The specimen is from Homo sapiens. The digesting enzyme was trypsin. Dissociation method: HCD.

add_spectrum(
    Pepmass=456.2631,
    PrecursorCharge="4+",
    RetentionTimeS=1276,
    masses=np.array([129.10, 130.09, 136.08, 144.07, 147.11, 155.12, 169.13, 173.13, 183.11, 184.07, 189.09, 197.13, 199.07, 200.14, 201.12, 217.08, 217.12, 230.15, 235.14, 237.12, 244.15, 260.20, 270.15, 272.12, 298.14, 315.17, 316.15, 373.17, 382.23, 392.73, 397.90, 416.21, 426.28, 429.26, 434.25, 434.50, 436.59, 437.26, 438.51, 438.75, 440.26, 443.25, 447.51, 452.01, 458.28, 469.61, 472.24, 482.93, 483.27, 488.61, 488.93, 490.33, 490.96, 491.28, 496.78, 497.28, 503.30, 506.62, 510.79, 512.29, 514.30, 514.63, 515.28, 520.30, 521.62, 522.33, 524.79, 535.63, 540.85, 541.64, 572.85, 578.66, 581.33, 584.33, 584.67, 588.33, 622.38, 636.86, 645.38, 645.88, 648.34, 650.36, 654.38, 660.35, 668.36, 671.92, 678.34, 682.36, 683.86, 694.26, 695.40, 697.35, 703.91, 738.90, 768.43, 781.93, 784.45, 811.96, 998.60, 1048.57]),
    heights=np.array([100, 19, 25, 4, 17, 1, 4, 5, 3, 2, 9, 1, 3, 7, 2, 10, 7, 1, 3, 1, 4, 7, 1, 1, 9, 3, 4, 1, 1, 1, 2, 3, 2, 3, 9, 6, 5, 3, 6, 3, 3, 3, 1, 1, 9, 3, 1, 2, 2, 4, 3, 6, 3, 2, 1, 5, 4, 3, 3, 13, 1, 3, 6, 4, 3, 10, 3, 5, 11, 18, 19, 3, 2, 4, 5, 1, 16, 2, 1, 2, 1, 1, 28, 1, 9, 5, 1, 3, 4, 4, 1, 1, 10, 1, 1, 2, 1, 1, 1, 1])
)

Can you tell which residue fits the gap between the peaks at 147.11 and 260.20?
They sit 113.09 apart, and that matches leucine or isoleucine (L/I) (residue mass 113.08).

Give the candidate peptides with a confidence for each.
AKDTVYTKGRVM(ox)PVLK
ID confidence: high, 99%
Could also be: none

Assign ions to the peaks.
[(129.10, "y1-H2O+"), (130.09, "y1-NH3+"), (136.08, "Y immonium"), (147.11, "y1+"), (169.13, "int PV-CO"), (173.13, "int TV-CO"), (183.11, "b2-NH3+"), (189.09, "int DT-CO"), (197.13, "int PV"), (199.07, "int DT-H2O"), (200.14, "b2+"), (201.12, "int TV"), (217.08, "int DT"), (230.15, "int TK"), (260.20, "y2+"), (298.14, "b3-NH3+"), (315.17, "b3+"), (316.15, "int DTV"), (382.23, "y10+++"), (416.21, "b4+"), (426.28, "y8-CH4SO++"), (436.59, "y11+++"), (440.26, "parent-CH4SO++++"), (452.01, "parent-NH3++++"), (458.28, "y8++"), (469.61, "y12+++"), (490.33, "y9-CH4SO++"), (503.30, "y13+++"), (515.28, "b5+"), (521.62, "b14+++"), (522.33, "y9++"), (540.85, "y10-CH4SO++"), (541.64, "y14+++"), (572.85, "y10++"), (622.38, "y11-CH4SO++"), (645.38, "y11-H2O++"), (654.38, "y11++"), (671.92, "y12-CH4SO++"), (678.34, "b6+"), (683.86, "b12++"), (695.40, "y12-NH3++"), (703.91, "y12++"), (781.93, "b14++"), (811.96, "y14++")]